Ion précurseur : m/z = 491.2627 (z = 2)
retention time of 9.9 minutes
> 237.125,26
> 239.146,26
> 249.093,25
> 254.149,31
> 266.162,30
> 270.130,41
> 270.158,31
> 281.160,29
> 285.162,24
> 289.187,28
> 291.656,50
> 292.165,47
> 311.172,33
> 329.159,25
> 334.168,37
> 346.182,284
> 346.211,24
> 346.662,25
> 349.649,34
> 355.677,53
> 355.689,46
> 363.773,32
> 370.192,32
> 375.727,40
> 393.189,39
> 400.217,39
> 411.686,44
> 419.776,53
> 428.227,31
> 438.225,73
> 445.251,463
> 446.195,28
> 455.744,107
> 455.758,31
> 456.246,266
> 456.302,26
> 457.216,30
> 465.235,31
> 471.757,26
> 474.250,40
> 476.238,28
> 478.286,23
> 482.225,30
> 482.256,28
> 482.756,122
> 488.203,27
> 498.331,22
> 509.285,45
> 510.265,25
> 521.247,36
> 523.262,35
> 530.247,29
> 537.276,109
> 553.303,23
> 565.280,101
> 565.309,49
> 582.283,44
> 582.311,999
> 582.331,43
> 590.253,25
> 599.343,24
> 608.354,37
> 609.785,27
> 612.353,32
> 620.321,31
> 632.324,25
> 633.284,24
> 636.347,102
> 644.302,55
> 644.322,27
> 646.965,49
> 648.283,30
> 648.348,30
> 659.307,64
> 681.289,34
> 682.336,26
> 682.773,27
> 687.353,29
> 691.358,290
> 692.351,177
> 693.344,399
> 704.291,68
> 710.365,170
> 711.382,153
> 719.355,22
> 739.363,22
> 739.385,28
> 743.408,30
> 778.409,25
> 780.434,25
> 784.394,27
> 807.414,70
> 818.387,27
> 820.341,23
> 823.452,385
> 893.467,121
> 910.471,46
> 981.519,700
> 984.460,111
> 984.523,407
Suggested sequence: ASLQHVGNR
Confidence: 0.99
Runners-up: none found
Modifications: none; Molecular formula: C40H68N16O13; Error: -4.4 ppm; Intensity explained: 55%; Bond coverage: 7 of 8; Protein match: TonB-dependent receptor (CCNA_03574, A0A0H3CDQ6); Observed mass: 980.511 Da
Ion assignments:
| m/z | ion |
|---|---|
| 254.149 | b3-H2O |
| 291.656 | y5^2 |
| 329.159 | y3-NH3 |
| 346.182 | y3 |
| 355.689 | y6^2 |
| 400.217 | b4 |
| 428.227 | y4-NH3 |
| 445.251 | y4 |
| 455.744 | y8^2 |
| 482.256 | precursor-H2O^2 |
| 482.756 | precursor-NH3^2 |
| 509.285 | a5 |
| 537.276 | b5 |
| 565.280 | y5-NH3 |
| 582.311 | y5 |
| 608.354 | a6 |
| 636.347 | b6 |
| 693.344 | y6-NH3 |
| 710.365 | y6 |
| 807.414 | b8 |
| 823.452 | y7 |
| 893.467 | y8-NH3 |
| 910.471 | y8 |
| 981.519 | precursor |

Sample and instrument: This one is from Caulobacter vibrioides NA1000. Sample details: strain: NA1000; medium: PYE. Proteolytic enzyme: trypsin. Spectra from timsTOF Pro.